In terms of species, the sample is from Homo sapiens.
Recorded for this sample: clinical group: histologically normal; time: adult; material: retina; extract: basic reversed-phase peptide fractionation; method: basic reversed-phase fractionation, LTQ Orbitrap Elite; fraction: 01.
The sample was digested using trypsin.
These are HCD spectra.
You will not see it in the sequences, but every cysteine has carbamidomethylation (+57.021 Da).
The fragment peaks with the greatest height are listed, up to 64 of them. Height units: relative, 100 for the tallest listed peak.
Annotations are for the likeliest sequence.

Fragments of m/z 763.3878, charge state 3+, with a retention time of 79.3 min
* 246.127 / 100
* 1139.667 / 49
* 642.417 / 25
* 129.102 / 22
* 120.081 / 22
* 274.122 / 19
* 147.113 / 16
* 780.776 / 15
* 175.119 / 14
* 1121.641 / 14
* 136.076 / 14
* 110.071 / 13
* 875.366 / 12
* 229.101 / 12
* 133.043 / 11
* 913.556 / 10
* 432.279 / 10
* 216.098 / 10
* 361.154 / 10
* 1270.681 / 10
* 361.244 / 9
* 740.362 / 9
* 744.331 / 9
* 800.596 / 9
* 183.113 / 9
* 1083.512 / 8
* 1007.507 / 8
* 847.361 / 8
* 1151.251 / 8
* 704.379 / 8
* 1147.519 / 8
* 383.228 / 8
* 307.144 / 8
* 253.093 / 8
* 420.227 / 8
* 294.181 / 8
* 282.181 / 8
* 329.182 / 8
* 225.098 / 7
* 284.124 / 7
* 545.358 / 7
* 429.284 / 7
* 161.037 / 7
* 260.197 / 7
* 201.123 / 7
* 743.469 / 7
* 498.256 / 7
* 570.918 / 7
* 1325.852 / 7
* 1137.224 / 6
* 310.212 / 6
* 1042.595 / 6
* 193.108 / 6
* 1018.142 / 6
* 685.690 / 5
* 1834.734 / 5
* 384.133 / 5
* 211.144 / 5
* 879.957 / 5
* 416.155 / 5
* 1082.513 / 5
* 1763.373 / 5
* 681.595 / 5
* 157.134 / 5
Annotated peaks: 147.113 y1 +K, 260.197 y2 +L, 361.244 y3 +T, 432.279 y4 +A, 545.358 y5 +L, 642.417 y6 +P, 743.469 y7 +T, 913.556 y9 +GL, 1042.595 y10 +E, 1139.667 y11 +P, 704.379 y13++ +HM, 1007.507 y18++, 274.122 b2 +CL, 361.154 b3 +S, 129.102 y1-H2O, 1121.641 y11-H2O, 133.043 a1, 246.127 a2, 183.113 int. LS-H2O, 201.123 int. LS, 211.144 int. PL, 216.098 int. SQ, 225.098 int. DH-CO, 229.101 int. MP, 253.093 int. DH, 282.181 int. PLA, 284.124 int. PEG, 329.182 int. LSQ, 383.228 int. TPLA, 384.133 int. DHM, 416.155 int. YDH, 498.256 int. PEGLT, 110.071 H immonium, 136.076 Y immonium
Candidate: CLSQLYDHMPEGLTPLATLK picked at isotope +1 (probable, 90%)
Molecular formula: C101H163N25O31S2
Calculated mass: 2286.1388 Da
Stretches of unproven order: C1-L2, Q4-D7, H8-M9, G12-L13